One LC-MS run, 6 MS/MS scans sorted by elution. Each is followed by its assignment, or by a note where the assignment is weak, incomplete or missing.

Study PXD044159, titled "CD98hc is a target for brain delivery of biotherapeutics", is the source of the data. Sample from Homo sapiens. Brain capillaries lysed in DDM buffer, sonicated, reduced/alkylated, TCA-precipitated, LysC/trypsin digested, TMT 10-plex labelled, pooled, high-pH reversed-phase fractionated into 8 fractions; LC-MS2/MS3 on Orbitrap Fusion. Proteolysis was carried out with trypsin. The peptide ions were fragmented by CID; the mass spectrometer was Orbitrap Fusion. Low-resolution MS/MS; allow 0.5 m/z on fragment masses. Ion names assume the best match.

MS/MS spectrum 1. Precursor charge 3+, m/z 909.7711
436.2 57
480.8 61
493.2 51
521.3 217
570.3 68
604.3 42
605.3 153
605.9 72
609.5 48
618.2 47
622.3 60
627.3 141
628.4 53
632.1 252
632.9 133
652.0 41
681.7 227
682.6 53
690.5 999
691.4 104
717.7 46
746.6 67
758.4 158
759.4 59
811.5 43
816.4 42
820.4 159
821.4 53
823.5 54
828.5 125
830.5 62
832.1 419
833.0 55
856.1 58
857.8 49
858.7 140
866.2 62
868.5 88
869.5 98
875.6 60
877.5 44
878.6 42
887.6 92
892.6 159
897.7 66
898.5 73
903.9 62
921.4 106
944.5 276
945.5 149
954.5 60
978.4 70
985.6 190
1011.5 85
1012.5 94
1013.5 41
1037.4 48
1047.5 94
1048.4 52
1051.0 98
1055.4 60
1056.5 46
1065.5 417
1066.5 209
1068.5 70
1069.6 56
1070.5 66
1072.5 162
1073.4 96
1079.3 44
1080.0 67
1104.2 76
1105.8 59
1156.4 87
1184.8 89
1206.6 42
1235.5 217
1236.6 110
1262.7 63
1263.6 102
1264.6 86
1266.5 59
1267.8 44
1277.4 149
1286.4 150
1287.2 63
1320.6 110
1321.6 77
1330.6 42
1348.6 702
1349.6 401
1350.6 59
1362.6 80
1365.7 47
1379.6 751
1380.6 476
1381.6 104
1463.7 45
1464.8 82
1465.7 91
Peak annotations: y5 570.3; y6 627.3; y7 758.4; y9 944.5; y10 1072.5; y11^2 605.3; y12 1266.5; y13 1379.6; y13^2 690.5; y16^2 832.1; y19^2 954.5; b3 521.3; b6 820.4; b7 921.4; b8 978.4; b9 1065.5; b11 1235.5; b12 1348.6; b15^2 828.5; b16^2 892.6; b18^2 985.6; b19^2 1051.0; b22^2 1184.8; b24^2 1277.4; y8-18 869.5; y10-17 1055.4; y13-17 1362.6; b12-18 1330.6; a3 493.2; y21^2 or b9-18 1047.5; y6 iso1 628.4; y7 iso1 759.4; b6 iso1 821.4; y9 iso1 945.5; y10-17 iso1 1056.5; b9 iso1 1066.5; y10 iso1 1073.4; b11 iso1 1236.6; b12 iso1 1349.6; y13 iso1 1380.6
Rank 1: (tmt)-SGFP(ox)GETGSP(ox)GIP(ox)GHQGEMGPLGQR, probability 75%; other, probability 25%

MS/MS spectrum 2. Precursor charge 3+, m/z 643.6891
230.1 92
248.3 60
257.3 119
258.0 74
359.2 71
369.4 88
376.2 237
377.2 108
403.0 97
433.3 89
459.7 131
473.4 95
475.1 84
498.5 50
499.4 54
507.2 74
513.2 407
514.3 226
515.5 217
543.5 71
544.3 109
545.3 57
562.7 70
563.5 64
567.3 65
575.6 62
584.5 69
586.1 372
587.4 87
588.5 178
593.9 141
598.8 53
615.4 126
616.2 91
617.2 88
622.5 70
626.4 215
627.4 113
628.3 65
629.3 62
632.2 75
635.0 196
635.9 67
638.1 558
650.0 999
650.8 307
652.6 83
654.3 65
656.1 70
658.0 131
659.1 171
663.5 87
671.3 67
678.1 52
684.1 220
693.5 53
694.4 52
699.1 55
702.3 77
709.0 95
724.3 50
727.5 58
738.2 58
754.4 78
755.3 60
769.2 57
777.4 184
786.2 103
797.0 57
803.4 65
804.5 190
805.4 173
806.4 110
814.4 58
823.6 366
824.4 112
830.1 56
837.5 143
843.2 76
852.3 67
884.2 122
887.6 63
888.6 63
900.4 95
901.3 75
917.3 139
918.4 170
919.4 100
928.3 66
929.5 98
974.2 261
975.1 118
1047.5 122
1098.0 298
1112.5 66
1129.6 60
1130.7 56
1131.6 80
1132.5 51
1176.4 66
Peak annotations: y1 376.2; y2 513.2; y2^2 257.3; y3 626.4; y4 754.4; b6 918.4; b6^2 459.7; b8^2 588.5; b10^2 709.0; b11^2 777.4; y1-17 359.2; b6-18 900.4; b6 iso1 919.4
Rank 1: (tmt)-VMSQ(deam)EIQEQLHK(tmt), probability 85%; other, probability 15%
PTMs: a TMT 6/10/11-plex tag on the N-terminus, deamidation on Q4 and a TMT 6/10/11-plex tag on K12; Protein: Cytoplasmic dynein 1 heavy chain 1 (DYNC1H1, Q14204)

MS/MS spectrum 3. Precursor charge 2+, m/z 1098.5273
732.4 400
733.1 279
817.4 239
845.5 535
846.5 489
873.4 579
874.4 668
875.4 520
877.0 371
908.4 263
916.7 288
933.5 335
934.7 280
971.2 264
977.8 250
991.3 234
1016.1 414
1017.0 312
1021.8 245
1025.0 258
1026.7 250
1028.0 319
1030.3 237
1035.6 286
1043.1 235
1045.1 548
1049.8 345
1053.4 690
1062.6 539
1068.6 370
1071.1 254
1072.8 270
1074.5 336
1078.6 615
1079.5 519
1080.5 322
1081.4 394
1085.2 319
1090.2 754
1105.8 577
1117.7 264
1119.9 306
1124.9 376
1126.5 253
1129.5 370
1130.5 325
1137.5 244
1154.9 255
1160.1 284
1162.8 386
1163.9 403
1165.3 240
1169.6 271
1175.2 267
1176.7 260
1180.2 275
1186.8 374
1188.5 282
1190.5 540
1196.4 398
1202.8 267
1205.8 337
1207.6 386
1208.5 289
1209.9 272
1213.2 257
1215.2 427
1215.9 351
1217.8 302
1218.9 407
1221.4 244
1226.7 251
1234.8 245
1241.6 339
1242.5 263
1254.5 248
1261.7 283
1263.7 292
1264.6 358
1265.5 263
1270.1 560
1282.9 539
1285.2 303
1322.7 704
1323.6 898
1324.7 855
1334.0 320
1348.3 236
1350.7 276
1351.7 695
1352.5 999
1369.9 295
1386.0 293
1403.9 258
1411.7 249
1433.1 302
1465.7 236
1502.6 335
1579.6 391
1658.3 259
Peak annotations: none made
Rank 1: no peptide assigned

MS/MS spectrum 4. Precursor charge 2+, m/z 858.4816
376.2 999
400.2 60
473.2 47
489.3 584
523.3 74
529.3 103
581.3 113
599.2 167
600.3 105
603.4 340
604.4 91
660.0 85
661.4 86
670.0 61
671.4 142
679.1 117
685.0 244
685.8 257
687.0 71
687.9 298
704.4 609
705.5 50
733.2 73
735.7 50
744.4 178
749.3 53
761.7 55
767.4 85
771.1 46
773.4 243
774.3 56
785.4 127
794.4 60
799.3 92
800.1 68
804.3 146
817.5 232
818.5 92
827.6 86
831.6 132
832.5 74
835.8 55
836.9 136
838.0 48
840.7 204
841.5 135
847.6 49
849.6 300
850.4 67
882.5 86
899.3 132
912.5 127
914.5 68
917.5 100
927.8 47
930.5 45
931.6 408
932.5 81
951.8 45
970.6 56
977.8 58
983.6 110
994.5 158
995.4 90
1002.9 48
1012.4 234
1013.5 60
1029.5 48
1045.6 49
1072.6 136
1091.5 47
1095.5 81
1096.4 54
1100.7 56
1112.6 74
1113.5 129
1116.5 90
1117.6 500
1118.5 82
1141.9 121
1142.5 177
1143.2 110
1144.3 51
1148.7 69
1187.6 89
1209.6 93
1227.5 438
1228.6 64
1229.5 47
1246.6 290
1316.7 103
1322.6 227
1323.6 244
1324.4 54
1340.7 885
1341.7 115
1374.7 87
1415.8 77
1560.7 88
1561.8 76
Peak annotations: y1 376.2; y2 489.3; y3 603.4; y4 704.4; y5 817.5; y6 931.6; y7 1117.6; y8 1246.6; y9 1374.7; y9^2 687.9; y10^2 744.4; b5 599.2; b6 785.4; b7 899.3; b8 1012.4; b9 1113.5; b10 1227.5; b11 1340.7; y6-17 914.5; b5-18 581.3; b6-18 767.4; b8-18 994.5; b9-18 1095.5; b10-18 1209.6; b11-18 1322.6; b11-17 1323.6; p-18^2 849.6; y3 iso1 604.4; y4 iso1 705.5; y5 iso1 818.5; y6 iso1 932.5; b8 iso1 1013.5; b9-18 iso1 1096.4; y7 iso1 1118.5; b11-17 iso1 1324.4; b11 iso1 1341.7
Rank 1: EVIQEWNLTNIK(tmt), probability 99%
PTMs: a TMT 6/10/11-plex tag on K12; Protein: Talin-1 (TLN1, Q9Y490)

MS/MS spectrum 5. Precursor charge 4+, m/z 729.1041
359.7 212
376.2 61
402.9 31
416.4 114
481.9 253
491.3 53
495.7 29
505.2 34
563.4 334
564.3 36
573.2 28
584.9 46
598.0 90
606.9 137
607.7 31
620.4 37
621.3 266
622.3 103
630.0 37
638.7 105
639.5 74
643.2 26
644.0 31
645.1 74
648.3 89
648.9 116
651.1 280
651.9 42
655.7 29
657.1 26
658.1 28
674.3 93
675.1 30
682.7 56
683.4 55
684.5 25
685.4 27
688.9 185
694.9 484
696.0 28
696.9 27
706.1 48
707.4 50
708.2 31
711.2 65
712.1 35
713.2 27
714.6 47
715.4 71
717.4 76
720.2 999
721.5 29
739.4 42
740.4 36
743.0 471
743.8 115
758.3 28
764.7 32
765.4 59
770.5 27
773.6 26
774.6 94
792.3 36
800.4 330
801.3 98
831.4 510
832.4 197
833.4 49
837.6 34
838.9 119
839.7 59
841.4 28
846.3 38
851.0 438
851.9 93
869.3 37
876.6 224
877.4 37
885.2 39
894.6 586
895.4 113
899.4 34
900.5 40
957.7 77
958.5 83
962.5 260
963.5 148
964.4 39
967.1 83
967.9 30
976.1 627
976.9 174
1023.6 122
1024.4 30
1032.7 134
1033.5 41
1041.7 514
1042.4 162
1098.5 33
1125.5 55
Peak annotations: y3 416.4; y12^2 743.0; y13^2 800.4; y14^2 851.0; y15^2 894.6; y16^2 976.1; y16^3 651.1; y17^2 1041.7; b3 621.3; b5 831.4; b6 962.5; b6^2 481.9; b7 1125.5; b7^2 563.4; b8^2 606.9; y16-18^2 967.1; y17-18^2 1032.7; b3 iso1 622.3; b5 iso1 832.4; b6 iso1 963.5
Rank 1: (tmt)-VEYPIMYSTDPENGHIFNC(cam)IQR via the M+1 peak, probability 90%
PTMs: a TMT 6/10/11-plex tag on the N-terminus and carbamidomethylation on C19; Protein: Glutathione S-transferase 3, mitochondrial (MGST3, O14880)

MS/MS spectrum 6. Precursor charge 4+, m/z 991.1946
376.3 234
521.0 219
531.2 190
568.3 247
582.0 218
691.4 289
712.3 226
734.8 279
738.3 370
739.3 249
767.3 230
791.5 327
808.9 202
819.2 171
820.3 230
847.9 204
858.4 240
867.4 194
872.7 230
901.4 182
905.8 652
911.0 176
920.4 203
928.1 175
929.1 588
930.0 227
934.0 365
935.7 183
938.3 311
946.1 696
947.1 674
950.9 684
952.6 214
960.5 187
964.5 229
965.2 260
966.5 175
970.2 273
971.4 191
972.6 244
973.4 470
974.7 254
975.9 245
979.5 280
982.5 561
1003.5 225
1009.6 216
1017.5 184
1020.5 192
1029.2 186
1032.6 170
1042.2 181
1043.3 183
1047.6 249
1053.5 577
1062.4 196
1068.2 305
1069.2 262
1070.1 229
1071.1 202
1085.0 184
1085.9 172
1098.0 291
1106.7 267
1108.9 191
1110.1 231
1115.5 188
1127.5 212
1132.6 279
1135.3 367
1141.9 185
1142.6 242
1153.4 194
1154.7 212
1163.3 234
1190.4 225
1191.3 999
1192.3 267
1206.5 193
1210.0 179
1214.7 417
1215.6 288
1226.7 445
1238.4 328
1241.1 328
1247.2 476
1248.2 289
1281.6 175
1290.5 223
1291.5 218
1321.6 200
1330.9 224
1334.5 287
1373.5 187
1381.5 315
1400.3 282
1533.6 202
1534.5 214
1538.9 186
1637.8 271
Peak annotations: y4 568.3; y6 738.3; y7 867.4; y8 938.3; y12 1381.5; y12^2 691.4; y18^2 1009.6; y22^2 1214.7; b8 1142.6; b10 1373.5; b11 1533.6; b14^2 929.1; b20^2 1247.2; b21^2 1290.5; b20-18^2 1238.4; b11 iso1 1534.5
Rank 1: (tmt)-GLPNDC(cam)QQC(cam)AC(cam)PLISSSNNFSPSC(cam)VAEGLDDYR via the M+1 peak, probability 70%; (tmt)-GLPNDC(cam)QQC(cam)AC(cam)PLISSSN(deam)NFSPSC(cam)VAEGLDDYR, probability 10%; (tmt)-GLPNDC(cam)QQC(cam)AC(cam)PLISSSNN(deam)FSPSC(cam)VAEGLDDYR, probability 10%
Protein: Laminin subunit alpha-2 (LAMA2, P24043)